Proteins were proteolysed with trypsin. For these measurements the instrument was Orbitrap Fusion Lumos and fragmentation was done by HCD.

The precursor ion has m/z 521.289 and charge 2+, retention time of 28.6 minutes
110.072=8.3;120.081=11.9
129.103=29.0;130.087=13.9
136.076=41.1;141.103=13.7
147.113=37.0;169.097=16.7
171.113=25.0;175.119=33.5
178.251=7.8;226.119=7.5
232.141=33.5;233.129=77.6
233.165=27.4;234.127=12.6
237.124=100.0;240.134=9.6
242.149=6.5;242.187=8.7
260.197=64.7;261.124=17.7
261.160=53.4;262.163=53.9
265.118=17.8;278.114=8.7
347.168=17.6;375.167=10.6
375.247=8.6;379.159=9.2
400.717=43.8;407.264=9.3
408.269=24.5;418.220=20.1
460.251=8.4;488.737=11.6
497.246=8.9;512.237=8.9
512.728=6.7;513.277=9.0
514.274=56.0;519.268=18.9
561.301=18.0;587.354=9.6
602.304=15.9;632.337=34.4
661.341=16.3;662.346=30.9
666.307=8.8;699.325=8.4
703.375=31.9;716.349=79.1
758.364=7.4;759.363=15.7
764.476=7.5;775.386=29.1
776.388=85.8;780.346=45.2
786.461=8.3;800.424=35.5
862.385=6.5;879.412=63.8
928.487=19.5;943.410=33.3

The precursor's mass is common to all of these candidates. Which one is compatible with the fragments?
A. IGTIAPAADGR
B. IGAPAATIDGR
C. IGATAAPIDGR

Pick B, IGAPAATIDGR. Totals of matched b and y ions: 5 for A, 12 for B and 9 for C.

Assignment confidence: 99%
Fragment assignments:
171.11	b2
175.12	y1
232.14	y2
242.15	b3
347.17	y3
400.72	y8++
460.25	y4
561.30	y5
632.34	y6
703.38	y7
800.42	y8
928.49	y10
Probable second peptide in the scan: TYNFPQNR, charge 2, m/z 520.25; its peaks: b2 265.12, b3 379.16, y4 514.27, y5 661.34, y6 775.39